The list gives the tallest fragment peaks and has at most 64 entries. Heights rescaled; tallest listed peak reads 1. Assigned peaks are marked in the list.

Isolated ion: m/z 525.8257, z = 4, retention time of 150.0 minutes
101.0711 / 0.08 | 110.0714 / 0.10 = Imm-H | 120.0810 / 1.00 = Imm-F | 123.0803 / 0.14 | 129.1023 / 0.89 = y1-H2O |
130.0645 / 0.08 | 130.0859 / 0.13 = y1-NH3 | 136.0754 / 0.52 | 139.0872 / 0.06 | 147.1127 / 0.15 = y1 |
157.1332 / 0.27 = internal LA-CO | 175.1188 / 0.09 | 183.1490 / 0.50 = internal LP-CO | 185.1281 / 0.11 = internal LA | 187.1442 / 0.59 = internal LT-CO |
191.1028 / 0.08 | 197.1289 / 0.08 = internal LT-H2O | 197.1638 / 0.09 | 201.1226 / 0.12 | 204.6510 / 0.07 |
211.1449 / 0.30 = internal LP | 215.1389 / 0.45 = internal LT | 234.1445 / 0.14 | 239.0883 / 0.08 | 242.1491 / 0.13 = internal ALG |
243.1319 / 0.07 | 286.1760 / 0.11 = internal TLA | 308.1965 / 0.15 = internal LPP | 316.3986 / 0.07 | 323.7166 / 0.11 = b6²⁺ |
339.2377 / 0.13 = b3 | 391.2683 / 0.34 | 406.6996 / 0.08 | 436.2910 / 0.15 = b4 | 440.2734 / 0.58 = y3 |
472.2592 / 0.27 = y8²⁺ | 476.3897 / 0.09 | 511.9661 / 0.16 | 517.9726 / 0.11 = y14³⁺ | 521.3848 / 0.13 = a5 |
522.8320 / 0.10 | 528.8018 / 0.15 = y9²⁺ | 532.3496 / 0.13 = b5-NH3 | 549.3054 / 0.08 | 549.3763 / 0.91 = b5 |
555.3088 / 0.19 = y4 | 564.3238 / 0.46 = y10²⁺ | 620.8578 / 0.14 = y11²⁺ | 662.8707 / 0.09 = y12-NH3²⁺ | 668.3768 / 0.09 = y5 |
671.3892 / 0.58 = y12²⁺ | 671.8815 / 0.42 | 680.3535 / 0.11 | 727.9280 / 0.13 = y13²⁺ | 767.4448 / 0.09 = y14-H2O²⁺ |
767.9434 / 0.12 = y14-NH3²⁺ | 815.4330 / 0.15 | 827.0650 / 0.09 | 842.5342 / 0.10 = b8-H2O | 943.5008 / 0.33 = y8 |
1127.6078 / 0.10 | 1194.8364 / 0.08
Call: KLPPLPLTLALGAFLN[Deamidated]HRK - very high, 99%
PTMs: deamidation on N16; Monoisotopic mass: 2099.2619 Da; Precursor error: +5.6 ppm; Explained intensity: 74%; Source protein: Mitochondrial import receptor subunit TOM40 homolog (TOMM40, O96008); Position in protein: 331-349; Observed mass: 2099.274 Da

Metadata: The sample comes from Homo sapiens. Sample conditions: strain: primary erythroid progenitor (CFU-E) cells; material: whole cell lysate; clinical group: healthy donor; treatment: unstimulated, growth factor deprived; method: label-free LC-MS/MS, Q Exactive. The proteins had been digested by trypsin. Fragmented by HCD.